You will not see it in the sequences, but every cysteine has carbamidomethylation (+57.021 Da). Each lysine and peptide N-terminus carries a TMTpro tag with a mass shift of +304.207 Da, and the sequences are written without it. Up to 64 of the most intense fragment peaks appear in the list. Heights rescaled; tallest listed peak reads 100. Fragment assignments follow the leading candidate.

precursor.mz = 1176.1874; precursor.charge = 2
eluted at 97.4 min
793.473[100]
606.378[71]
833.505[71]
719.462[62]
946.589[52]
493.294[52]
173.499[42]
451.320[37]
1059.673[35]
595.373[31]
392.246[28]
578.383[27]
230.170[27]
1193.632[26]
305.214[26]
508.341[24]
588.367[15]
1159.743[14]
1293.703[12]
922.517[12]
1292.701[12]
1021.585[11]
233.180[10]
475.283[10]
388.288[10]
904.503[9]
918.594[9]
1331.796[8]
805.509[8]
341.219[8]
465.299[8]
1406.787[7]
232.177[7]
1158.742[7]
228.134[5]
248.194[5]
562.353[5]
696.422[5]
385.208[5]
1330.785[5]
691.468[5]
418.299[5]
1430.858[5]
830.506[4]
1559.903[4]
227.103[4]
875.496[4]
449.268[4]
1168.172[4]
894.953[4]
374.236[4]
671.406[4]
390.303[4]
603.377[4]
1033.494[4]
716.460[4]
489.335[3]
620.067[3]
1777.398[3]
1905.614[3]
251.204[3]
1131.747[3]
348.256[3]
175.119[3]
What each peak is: [(227.103, "EP internal"), (228.134, "IN internal"), (305.214, "tag ion"), (341.219, "IIN internal"), (385.208, "LVGD internal"), (392.246, "b1"), (451.320, "y1"), (465.299, "a2"), (475.283, "b2-18"), (493.294, "b2"), (508.341, "y2"), (578.383, "a3"), (588.367, "b3-18"), (595.373, "y3"), (606.378, "b3"), (691.468, "a4"), (696.422, "y4"), (719.462, "b4"), (793.473, "y5"), (805.509, "a5"), (833.505, "b5"), (904.503, "y6-18"), (918.594, "a6"), (922.517, "y6"), (946.589, "b6"), (1021.585, "y7"), (1059.673, "b7"), (1158.742, "b8"), (1193.632, "y9"), (1292.701, "y10"), (1293.703, "y10 iso1"), (1330.785, "b10")]
Leading candidate: STIINILVGDVEPTSGK
Confidence in the match: 99%
Close rivals: none in contention
Modifications: only the fixed ones | Monoisotopic mass: 2350.3605 Da | Mass error: -0.1 ppm | Intensity explained: 79% | Bonds covered: 15 of 16 | Protein: Cholesterol transporter ABCA5 (Abca5, Q8CF82) | Residues: 1340-1356 | Residues the ladder does not order: G9-D10

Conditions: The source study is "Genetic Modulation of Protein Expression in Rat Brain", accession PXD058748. Biological source: Rattus norvegicus. Experimental condition: material: whole brain. Digestion was done with trypsin. Fragment spectra were generated by HCD and measured on Orbitrap Fusion.